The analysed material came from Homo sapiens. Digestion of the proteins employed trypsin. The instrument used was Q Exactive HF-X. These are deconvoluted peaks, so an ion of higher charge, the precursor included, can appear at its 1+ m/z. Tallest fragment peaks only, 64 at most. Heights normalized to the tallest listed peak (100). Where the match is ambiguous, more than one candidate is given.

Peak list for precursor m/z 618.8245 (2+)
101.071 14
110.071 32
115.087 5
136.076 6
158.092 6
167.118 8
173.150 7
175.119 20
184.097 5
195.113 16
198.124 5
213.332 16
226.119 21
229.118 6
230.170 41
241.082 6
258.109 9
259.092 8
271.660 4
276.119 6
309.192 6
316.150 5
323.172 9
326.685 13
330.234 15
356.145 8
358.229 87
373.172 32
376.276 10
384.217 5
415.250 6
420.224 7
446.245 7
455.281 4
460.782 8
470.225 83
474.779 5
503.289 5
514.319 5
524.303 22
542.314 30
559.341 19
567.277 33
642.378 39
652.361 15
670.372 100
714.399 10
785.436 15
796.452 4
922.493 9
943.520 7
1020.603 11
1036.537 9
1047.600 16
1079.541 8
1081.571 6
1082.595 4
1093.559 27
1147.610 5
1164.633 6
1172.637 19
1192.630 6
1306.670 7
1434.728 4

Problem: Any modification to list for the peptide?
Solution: Yes, it bears a TMT 6/10/11-plex tag on the N-terminus.

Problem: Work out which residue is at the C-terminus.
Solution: Glutamate [E].

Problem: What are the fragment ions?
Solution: 276.12 (y2), 373.17 (y3), 470.23 (y4), 567.28 (y5), 358.23 (b1), 455.28 (b2), 542.31 (b3), 670.37 (b4), 258.11 (y2-H2O), 259.09 (y2-NH3), 356.15 (y3-NH3), 524.30 (b3-H2O), 652.36 (b4-H2O), 943.52 (b7-H2O), 330.23 (a1), 514.32 (a3), 642.38 (a4), 167.12 (int(PP-CO)), 195.11 (int(PP)), 198.12 (int(QP-CO)), 226.12 (int(QP)), 323.17 (int(QPP)), 420.22 (int(QPPP)), 101.07 (Imm-Q), 230.17 (whole tag)

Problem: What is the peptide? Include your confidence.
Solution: (+229.16)-QPSQPPPQE
Confidence in the match: high, 99%

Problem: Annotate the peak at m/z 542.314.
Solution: The ion observed at m/z 542.314 is b3. It represents the first 3 residues (QPS), charge 1+.

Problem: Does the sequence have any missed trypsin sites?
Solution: It has none.

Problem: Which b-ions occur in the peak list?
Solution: b1, b2, b3 and b4.